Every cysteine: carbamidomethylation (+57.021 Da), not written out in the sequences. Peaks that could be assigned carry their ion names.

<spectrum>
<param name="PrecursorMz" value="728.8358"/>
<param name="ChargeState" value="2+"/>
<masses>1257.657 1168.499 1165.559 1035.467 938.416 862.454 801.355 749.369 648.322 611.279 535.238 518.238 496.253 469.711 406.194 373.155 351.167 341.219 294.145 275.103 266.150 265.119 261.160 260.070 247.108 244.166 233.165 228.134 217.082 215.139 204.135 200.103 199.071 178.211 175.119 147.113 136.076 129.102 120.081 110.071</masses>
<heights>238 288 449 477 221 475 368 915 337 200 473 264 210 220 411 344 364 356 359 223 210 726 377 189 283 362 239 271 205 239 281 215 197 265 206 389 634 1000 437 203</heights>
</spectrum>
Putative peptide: not identified

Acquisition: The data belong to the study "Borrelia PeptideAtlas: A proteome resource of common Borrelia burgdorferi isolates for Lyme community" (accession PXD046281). The sample analysed here came from Borreliella burgdorferi. Experimental condition: run type: fraction series; strain: B31-5A4; extract: total proteome, high pH reversed-phase fractionation; fraction: fraction 6.